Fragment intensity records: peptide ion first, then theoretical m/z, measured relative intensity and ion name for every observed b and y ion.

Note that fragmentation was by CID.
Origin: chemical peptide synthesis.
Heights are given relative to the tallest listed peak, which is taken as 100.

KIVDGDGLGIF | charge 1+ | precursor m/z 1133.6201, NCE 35
456.282	13	b4
513.303	6	b5
628.330	32	b6
678.346	6	y7
685.352	3	b7
793.373	2	y8
798.436	26	b8
855.457	12	b9
892.441	3	y9
968.541	100	b10
1005.525	1	y10

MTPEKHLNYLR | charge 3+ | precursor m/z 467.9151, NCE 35
233.095	7	b2
339.700	1	y5^2+
408.230	3	y6^2+
459.191	1	b4
472.277	3	y7^2+
536.799	2	y8^2+
565.309	2	y4
585.325	100	y9^2+
635.849	5	y10^2+
678.393	1	y5
815.452	2	y6

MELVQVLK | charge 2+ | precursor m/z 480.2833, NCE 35
147.113	2	y1
244.166	3	y4^2+
260.197	4	y2
261.090	44	b2
359.265	4	y3
374.174	15	b3
473.243	2	b4
487.324	9	y4
586.392	29	y5
601.301	1	b5
699.476	100	y6
700.370	34	b6
813.454	7	b7
828.519	24	y7

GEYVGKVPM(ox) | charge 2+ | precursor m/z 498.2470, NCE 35
166.053	3	y1
187.071	6	b2
263.106	75	y2
274.149	1	y5^2+
350.135	29	b3
362.174	7	y3
367.198	2	b7^2+
405.215	46	y7^2+
449.203	47	b4
490.269	16	y4
506.225	2	b5
547.291	100	y5
634.320	19	b6
646.359	36	y6
733.388	97	b7
809.423	16	y7
830.441	2	b8

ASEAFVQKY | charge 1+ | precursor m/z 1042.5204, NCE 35
310.176	10	y2
359.156	13	b4
438.235	42	y3
506.225	60	b5
537.303	49	y4
605.293	100	b6
684.372	42	y5
733.352	90	b7
755.409	81	y6
861.446	37	b8
884.451	23	y7
971.483	5	y8

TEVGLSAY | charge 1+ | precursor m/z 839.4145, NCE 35
330.166	3	b3
340.150	2	y3
387.187	2	b4
453.234	8	y4
500.271	32	b5
510.256	17	y5
587.304	30	b6
609.324	57	y6
658.341	100	b7

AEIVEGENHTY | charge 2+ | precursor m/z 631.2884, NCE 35
201.087	13	b2
283.129	4	y2
314.171	32	b3
413.239	25	b4
420.188	4	y3
425.172	3	y7^2+
474.707	2	y8^2+
490.228	2	b9^2+
531.249	36	y9^2+
534.231	13	y4
540.751	27	b10^2+
542.282	35	b5
595.770	2	y10^2+
599.304	7	b6
663.273	9	y5
720.295	90	y6
728.346	9	b7
842.389	4	b8
849.337	100	y7
948.406	67	y8
979.448	9	b9
1061.490	25	y9
1080.496	7	b10